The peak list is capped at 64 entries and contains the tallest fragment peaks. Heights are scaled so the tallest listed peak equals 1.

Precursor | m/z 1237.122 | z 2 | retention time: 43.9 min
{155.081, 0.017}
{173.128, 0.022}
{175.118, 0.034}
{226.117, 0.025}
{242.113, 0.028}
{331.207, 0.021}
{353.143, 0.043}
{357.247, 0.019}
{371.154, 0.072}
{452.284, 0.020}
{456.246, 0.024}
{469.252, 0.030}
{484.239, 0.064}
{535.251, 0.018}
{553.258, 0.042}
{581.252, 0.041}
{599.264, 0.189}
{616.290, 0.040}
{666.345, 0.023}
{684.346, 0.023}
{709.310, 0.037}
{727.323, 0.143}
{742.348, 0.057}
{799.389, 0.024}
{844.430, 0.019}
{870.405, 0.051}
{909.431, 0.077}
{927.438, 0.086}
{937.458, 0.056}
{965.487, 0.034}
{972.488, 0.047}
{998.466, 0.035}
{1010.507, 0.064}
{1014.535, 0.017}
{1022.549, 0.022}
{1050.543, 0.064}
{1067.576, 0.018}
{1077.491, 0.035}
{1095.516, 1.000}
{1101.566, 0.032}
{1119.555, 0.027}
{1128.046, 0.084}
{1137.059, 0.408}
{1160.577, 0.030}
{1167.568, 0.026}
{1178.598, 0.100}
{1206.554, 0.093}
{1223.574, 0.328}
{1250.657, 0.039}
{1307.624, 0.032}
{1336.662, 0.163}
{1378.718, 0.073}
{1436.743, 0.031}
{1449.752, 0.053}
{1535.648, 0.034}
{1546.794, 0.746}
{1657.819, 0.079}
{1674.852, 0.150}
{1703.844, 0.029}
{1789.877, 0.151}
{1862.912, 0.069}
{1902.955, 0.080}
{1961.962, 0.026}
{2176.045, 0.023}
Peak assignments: int(PG) at 155.081, a2 at 173.128, y1 at 175.118, int(QP) at 226.117, int(PGS) at 242.113, int(PGSE) at 371.154, int(QPLL) at 452.284, y3 at 469.252, int(PGSEL) at 484.239, b6-H2O at 553.258, int(PGSELD) at 599.264, b7-H2O at 666.345, b7 at 684.346, y6 at 742.348, y7 at 870.405, b9-H2O at 909.431, b9 at 927.438, y9 at 998.466, y10 at 1095.516, b11-H2O at 1119.555, y21-H2O++ at 1128.046, y21++ at 1137.059, y11-NH3 at 1206.554, y11 at 1223.574, b12 at 1250.657, y12 at 1336.662, b13 at 1378.718, y13 at 1449.752, y14 at 1546.794, y15-NH3 at 1657.819, y15 at 1674.852, y16 at 1789.877, y17 at 1902.955, y20 at 2176.045
Best candidate: SLPGSELDQPLLQPGAQGSEFFR 0.98
Calculated monoisotopic mass: 2472.2285 Da
Observed mass: 2472.229 Da

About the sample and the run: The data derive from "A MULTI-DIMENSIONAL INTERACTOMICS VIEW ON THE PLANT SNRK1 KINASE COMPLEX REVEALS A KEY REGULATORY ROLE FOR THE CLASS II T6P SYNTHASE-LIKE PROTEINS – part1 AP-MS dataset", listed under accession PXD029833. Organism: Arabidopsis thaliana. Cleaved with trypsin.